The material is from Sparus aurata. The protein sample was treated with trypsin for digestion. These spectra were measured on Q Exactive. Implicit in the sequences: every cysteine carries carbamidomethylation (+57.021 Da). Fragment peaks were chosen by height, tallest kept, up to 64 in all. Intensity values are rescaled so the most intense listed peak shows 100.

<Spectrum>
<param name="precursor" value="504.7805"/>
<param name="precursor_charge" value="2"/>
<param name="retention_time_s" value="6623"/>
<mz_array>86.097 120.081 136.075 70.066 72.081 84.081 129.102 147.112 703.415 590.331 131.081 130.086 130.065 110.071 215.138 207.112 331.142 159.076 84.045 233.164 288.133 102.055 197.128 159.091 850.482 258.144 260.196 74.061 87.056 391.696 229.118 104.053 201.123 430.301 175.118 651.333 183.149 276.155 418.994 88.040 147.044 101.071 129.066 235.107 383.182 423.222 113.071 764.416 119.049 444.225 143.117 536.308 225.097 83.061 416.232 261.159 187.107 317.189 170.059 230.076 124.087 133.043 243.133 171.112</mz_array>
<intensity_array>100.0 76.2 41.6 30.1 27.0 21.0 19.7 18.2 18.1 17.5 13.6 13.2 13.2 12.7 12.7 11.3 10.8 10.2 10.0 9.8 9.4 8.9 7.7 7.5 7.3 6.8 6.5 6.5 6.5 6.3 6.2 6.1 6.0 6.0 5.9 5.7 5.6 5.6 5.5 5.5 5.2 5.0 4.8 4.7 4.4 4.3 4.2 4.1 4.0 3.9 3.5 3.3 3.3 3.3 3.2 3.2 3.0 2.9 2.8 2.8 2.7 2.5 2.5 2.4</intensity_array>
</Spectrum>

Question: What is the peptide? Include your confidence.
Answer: ASFLCGLIK [confident]

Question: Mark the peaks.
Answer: 147.112 = y1 | 260.196 = y2 | 430.301 = y4 | 590.331 = y5 | 703.415 = y6 | 850.482 = y7 | 159.076 = b2 | 129.102 = y1-H2O | 130.086 = y1-NH3 | 288.133 = b3-H2O | 131.081 = a2 | 143.117 = int. GL-CO | 171.112 = int. GL | 207.112 = int. SF-CO | 233.164 = int. FL-CO | 235.107 = int. SF | 261.159 = int. FL | 331.142 = int. LCG | 444.225 = int. LCGL | 84.081 = K-NH3 immonium | 86.097 = L/I immonium | 120.081 = F immonium | 133.043 = C(cam) immonium